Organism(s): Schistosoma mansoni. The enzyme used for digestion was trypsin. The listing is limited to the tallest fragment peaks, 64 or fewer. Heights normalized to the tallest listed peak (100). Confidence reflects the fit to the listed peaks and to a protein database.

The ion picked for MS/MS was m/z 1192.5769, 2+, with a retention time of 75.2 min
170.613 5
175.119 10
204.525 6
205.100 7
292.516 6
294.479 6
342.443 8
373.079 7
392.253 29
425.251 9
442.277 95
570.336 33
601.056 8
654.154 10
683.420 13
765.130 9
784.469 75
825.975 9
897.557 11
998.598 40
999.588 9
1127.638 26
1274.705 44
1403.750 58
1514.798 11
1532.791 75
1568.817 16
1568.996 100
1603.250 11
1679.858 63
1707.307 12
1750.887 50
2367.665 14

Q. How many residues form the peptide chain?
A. It has 21 residues.

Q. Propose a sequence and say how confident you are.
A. TMGNTEAFEEFETITLQPIGR
Confidence: 99%

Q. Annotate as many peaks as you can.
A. 175.119 (y(1)); 205.100 (a(2)); 425.251 (y(4)-NH3); 442.277 (y(4)); 570.336 (y(5)); 683.420 (y(6)); 784.469 (y(7)); 897.557 (y(8)); 998.598 (y(9)); 1127.638 (y(10)); 1274.705 (y(11)); 1403.750 (y(12)); 1514.798 (y(13)-H2O); 1532.791 (y(13)); 1679.858 (y(14)); 1750.887 (y(15))

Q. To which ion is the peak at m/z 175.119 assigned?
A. The peak at m/z 175.119 comes from y(1), that is, the last residue (R), charge 1+.

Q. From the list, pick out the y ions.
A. y1, y4, y5, y6, y7, y8, y9, y10, y11, y12, y13, y14 and y15.

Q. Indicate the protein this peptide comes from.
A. SH2 domain-containing protein (A0A5K4FAP3), residues 1217 to 1237 (not unique: other genes encoding it, 1).

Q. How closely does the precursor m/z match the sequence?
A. The mass error is +1.1 ppm, as the calculated m/z is 1192.5756.